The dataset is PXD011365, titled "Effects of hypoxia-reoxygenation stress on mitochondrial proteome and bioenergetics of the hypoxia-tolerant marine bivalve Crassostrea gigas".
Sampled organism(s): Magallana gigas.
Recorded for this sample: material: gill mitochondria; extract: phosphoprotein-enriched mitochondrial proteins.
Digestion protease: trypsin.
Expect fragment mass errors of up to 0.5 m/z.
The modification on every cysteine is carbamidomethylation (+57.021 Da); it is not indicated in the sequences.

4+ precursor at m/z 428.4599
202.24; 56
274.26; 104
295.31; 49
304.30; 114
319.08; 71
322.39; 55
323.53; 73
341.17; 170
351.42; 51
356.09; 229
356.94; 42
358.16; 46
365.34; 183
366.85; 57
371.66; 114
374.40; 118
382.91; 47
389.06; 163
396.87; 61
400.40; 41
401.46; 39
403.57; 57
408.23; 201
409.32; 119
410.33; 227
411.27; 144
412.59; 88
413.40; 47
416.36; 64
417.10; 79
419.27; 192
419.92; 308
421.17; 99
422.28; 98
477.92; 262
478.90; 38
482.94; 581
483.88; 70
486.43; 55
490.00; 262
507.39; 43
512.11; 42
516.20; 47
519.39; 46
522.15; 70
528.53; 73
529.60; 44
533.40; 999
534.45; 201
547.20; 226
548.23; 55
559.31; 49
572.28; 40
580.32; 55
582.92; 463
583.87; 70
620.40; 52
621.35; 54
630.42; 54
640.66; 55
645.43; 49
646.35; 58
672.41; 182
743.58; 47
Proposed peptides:
  M(ox)GNIDVTFEEHFKK	very strong
Mods: oxidation on M1; Elemental formula: C76H115N19O24S; Monoisotopic mass: 1709.8083 Da; Error: +1.3 ppm; Backbone bonds with an ion: 5 of 13; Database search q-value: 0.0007; Protein's organism: Magallana gigas
Fragment annotation: 274.26: b(5) 2+ | 319.08: b(3) | 356.09: y(8) 3+ | 365.34: b(7)-H2O 2+ | 374.40: b(7) 2+ | 389.06: y(9) 3+ | 482.94: y(7) 2+ | 533.40: y(8) 2+ | 547.20: b(5) | 548.23: b(5) isotope | 559.31: y(4) | 582.92: y(9) 2+ | 646.35: b(6)